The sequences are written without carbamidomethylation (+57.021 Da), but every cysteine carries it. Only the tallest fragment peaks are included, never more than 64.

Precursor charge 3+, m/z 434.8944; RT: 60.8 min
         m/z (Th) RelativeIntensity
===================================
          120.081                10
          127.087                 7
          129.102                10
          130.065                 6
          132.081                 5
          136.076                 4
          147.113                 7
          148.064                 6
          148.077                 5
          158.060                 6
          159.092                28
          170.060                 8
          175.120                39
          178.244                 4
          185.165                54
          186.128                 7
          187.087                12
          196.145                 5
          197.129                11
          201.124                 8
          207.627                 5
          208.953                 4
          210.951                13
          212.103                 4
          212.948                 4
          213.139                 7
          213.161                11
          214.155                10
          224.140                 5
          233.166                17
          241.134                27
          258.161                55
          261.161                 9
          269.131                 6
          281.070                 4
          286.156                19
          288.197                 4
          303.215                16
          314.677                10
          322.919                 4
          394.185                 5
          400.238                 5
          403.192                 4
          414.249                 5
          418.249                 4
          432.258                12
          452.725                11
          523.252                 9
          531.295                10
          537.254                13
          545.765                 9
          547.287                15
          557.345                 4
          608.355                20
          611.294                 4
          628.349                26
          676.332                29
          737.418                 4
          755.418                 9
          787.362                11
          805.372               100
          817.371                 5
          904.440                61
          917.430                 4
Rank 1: IVWVEEDEKR - 99%
Modifications: none
Formula: C58H91N15O19
Theoretical neutral mass: 1301.6616 Da
Precursor mass error: -0.1 ppm
Cleavages seen: 8 of 9
Organism: Caenorhabditis elegans
Measured neutral mass: 1301.661 Da
Residues whose order the peaks leave open: I1-V2
What each peak is:
175.120 y(1)+
303.215 y(2)+
432.258 y(3)+
547.287 y(4)+
676.332 y(5)+
805.372 y(6)+
403.192 y(6)++
904.440 y(7)+
452.725 y(7)++
545.765 y(8)++
213.161 b(2)+
414.249 y(3)-H2O+
207.627 y(3)-H2O++
787.362 y(6)-H2O+
394.185 y(6)-H2O++
537.254 y(8)-NH3++
185.165 a(2)+
258.161 internal VW-CO
286.156 internal VW
159.092 immonium W

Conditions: The sample was sourced from Caenorhabditis elegans. The sample: material: whole body; genotype: wild type; treatment: Escherichia coli OP50 (control); time: 12 h post L4 (young adult); medium: peptone-free medium plates. The digesting enzyme was trypsin. Peptides were fragmented with HCD and the spectra were recorded on Orbitrap Fusion Lumos.